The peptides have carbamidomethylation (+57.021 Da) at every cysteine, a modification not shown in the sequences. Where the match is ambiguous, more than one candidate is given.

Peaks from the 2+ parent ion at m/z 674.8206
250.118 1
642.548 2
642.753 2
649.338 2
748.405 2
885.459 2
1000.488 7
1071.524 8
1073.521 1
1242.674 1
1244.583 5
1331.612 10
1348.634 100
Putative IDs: {"NYADHVK[hydroxyisobutyryl]EMR": "probable, 85%"}
PTMs: hydroxyisobutyrylation on K7
Chemical formula: C57H89N17O19S
Mass error: +1.9 ppm
Intensity explained: 85%
Cleavages seen: 5 of 9
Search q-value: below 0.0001
Protein match: Oxaloacetate tautomerase FAHD1, mitochondrial (Fahd1, Q8R0F8)
Ions assigned:
250.12	a2
649.34	y4
748.41	y5
885.46	y6
1000.49	y7
1071.52	y8
1348.63	precursor

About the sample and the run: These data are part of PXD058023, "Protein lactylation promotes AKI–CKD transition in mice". This one is from Mus musculus. Sample conditions: material: kidney. The proteins underwent trypsin digestion. The instrument in this experiment was timsTOF Pro. Fragment m/z values are singly charged equivalents where a charge could be assigned, and as recorded otherwise.